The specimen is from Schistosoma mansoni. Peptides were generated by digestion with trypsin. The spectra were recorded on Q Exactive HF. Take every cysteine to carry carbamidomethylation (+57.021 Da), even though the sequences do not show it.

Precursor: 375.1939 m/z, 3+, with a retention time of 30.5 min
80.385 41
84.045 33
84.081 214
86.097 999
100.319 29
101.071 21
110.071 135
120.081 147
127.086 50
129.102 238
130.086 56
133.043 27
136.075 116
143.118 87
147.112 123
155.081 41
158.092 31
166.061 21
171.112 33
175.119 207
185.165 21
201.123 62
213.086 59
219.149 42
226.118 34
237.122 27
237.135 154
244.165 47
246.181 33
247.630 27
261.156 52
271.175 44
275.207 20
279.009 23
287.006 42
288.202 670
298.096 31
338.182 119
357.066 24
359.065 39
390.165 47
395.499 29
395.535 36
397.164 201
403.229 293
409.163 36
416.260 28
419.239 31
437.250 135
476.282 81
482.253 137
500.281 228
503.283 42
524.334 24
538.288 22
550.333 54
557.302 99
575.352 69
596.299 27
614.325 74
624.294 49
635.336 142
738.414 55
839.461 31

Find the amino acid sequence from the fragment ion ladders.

Precursor m/z 375.1939 at 3+ works out to 1122.560 Da neutral mass.

Take water plus a proton (19.018) as the start and read the y series from the C-terminus:
y1 175.119: +156.101 = R
y2 288.202: +113.083 = L/I
y3 403.229: +115.027 = D
y4 500.281: +97.052 = P
y5 557.302: +57.021 = G
y6 614.325: +57.023 = G
Step from the last y ion to MH+: 509.24 = a stretch of undetermined residues

b ions read from the N-terminal end; the starting point is a proton (1.007):
b2 237.135: +236.128 = possibly H + V
b3 397.164: +160.029 = C(+57.02)
b? 624.294: +227.130 = possibly A + R, or L/I + N, or Q + V

The complement of y 614.325 lies 113.09 from b 397.164: L/I

Together the steps give {236.128}CLGGPDLR, with each open stretch written as its mass. L = Leu or Ile.

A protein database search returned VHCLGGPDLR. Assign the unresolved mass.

VH accounts for the 236.128 gap (calc. 236.127).
The whole peptide comes to 1122.560 Da, against 1122.560 measured.

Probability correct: 99%
Peak annotations:
L/I immonium: 86.097
H immonium: 110.071
int GP-CO: 127.086
C(cam) immonium: 133.043
int GP: 155.081
y1-NH3: 158.092
y1: 175.119
int PD: 213.086
b2: 237.135
y2-NH3: 271.175
y2: 288.202
int HC: 298.096
b3: 397.164
y3: 403.229
y4: 500.281
y5: 557.302
a6: 596.299
y6: 614.325
b6: 624.294
Apparently also in the isolation window: IGLTYVSNKK [z=3] - y1 147.112, b2 171.112, y2 275.207, y4 476.282, y5 575.352, y6 738.414, y7 839.461